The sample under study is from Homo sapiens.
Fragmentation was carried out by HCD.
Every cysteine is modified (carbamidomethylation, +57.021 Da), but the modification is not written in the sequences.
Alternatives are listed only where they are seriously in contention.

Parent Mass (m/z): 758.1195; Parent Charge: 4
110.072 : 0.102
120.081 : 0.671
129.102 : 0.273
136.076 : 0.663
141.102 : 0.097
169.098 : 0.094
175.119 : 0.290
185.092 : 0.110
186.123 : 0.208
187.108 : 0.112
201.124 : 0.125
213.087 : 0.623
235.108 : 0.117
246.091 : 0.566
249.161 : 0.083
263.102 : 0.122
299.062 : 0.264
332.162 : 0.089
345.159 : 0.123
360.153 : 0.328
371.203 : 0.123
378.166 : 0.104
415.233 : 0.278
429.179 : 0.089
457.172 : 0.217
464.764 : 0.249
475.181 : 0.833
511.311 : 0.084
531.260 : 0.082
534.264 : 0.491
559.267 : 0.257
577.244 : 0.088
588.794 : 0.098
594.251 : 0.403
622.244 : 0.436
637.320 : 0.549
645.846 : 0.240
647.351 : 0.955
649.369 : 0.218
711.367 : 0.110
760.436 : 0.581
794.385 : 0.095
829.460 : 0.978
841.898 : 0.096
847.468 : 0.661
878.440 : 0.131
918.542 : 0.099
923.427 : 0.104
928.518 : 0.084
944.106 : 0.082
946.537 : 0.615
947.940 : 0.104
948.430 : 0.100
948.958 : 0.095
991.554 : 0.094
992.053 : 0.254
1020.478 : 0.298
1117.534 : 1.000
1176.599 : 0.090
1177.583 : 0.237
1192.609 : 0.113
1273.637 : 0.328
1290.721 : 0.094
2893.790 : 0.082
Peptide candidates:
#1 RVDYILSVMNVPDFDFPPEFYEHAK as its M+1 isotope: 0.90
Matched intensity: 70%; Cleavages seen: 11 of 24; Observed mass: 3028.449 Da (M+1 peak); Residues whose order the peaks leave open: R1-D3, M9-V11, P12-F16, F20-K25
Assignments:
110.072 : 0.102 <immonium H>
120.081 : 0.671 <b2-NH3^2>
129.102 : 0.273 <y1-H2O>
136.076 : 0.663 <immonium Y>
141.102 : 0.097 <none>
169.098 : 0.094 <SV-H2O internal>
175.119 : 0.290 <none>
185.092 : 0.110 <PD-CO internal>
186.123 : 0.208 <none>
187.108 : 0.112 <SV internal>
201.124 : 0.125 <y2-NH3>
213.087 : 0.623 <PD internal>
235.108 : 0.117 <DF-CO internal>
246.091 : 0.566 <MN internal>
249.161 : 0.083 <none>
263.102 : 0.122 <DF internal>
299.062 : 0.264 <none>
332.162 : 0.089 <none>
345.159 : 0.123 <VMN internal>
360.153 : 0.328 <PDF internal>
371.203 : 0.123 <b3>
378.166 : 0.104 <VDY internal>
415.233 : 0.278 <b7-H2O^2>
429.179 : 0.089 <none>
457.172 : 0.217 <none>
464.764 : 0.249 <b8-H2O^2>
475.181 : 0.833 <PDFD internal>
511.311 : 0.084 <none>
531.260 : 0.082 <none>
534.264 : 0.491 <b4>
559.267 : 0.257 <y9^2>
577.244 : 0.088 <FYEH internal>
588.794 : 0.098 <none>
594.251 : 0.403 <none>
622.244 : 0.436 <none>
637.320 : 0.549 <none>
645.846 : 0.240 <b11^2>
647.351 : 0.955 <b5>
649.369 : 0.218 <none>
711.367 : 0.110 <none>
760.436 : 0.581 <b6>
794.385 : 0.095 <y6>
829.460 : 0.978 <b7-H2O>
841.898 : 0.096 <none>
847.468 : 0.661 <b7>
878.440 : 0.131 <none>
918.542 : 0.099 <a8>
923.427 : 0.104 <y7>
928.518 : 0.084 <b8-H2O>
944.106 : 0.082 <none>
946.537 : 0.615 <b8>
947.940 : 0.104 <none>
948.430 : 0.100 <none>
948.958 : 0.095 <none>
991.554 : 0.094 <none>
992.053 : 0.254 <none>
1020.478 : 0.298 <y8>
1117.534 : 1.000 <y9>
1176.599 : 0.090 <none>
1177.583 : 0.237 <none>
1192.609 : 0.113 <none>
1273.637 : 0.328 <none>
1290.721 : 0.094 <none>
2893.790 : 0.082 <none>